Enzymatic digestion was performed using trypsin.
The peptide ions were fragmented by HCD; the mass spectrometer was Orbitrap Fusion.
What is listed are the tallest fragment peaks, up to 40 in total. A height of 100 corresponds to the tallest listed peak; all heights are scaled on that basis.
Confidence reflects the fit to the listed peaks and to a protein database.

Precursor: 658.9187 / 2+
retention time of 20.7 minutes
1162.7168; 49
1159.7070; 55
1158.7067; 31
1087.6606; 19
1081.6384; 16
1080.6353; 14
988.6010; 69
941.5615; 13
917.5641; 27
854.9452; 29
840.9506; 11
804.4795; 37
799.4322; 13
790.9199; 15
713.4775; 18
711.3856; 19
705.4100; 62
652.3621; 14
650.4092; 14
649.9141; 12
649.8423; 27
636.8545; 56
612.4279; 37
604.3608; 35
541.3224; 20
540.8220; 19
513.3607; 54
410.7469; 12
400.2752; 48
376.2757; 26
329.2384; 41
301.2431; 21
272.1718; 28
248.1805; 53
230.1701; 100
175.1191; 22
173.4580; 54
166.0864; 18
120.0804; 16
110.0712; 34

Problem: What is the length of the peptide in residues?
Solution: It contains 9 residues.

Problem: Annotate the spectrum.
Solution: 230.1701: whole tag, 301.2431: a1, 329.2384: b1, 376.2757: y1, 400.2752: b2, 513.3607: b3, 604.3608: y4, 612.4279: b4, 649.9141: prec-H2O++, 650.4092: prec-NH3++, 705.4100: y5, 713.4775: b5, 804.4795: y6, 917.5641: y7, 941.5615: b8, 988.6010: y8

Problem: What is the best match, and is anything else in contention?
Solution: {"(tmt)-VALVTGGNK(tmt)": 0.99}

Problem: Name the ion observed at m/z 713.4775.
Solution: What appears at m/z 713.4775 is b5, namely the first 5 residues (VALVT), charge 1+.